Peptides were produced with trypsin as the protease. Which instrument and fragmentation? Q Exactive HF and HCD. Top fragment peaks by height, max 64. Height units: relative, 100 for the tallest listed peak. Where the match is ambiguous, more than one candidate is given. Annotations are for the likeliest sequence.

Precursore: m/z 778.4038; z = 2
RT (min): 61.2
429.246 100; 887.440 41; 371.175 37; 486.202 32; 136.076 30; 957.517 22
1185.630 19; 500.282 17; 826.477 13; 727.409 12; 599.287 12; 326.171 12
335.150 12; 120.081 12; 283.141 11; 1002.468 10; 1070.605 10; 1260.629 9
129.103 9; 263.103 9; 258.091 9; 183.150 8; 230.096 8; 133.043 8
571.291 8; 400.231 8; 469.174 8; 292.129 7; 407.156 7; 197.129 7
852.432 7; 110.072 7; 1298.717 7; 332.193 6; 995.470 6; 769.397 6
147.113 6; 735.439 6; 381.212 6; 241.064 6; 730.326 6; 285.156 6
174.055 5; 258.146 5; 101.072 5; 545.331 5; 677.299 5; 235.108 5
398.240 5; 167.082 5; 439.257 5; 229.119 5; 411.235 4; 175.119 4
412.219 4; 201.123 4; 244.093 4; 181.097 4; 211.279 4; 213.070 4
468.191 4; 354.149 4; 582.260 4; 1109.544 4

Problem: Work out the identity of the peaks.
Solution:
147.113 y1 +K
332.193 y3 +GQ
429.246 y4 +P
500.282 y5 +A
727.409 y7 +NL
826.477 y8 +V
957.517 y9 +M
1070.605 y10 +I
1185.630 y11 +D
1298.717 y12 +I
258.091 b2 +C[Carbamidomethyl]P
371.175 b3 +I
486.202 b4 +D
599.287 b5 +I
730.326 b6 +M
129.103 y1-H2O
258.146 y2-NH3
411.235 y4-H2O
412.219 y4-NH3
468.191 b4-H2O
1109.544 b10-H2O
133.043 a1
230.096 a2
571.291 a5
769.397 precursor-H2O^2
201.123 int ID-CO
229.119 int ID
283.141 int PGQ
326.171 int PID
398.240 int VNLA
439.257 int PIDI
101.072 immonium Q

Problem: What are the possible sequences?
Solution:
#1 C[Carbamidomethyl]PIDIMVNLAPGQK (confidence 99%)

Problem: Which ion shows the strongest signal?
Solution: At m/z 429.246 the ion is y4, which denotes the last 4 residues (PGQK), charge 1+.

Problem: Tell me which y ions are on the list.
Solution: y1, y3, y4, y5, y7, y8, y9, y10, y11 and y12.

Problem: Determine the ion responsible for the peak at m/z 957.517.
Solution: Peak at m/z 957.517, assigned y9: the last 9 residues (MVNLAPGQK), charge 1+.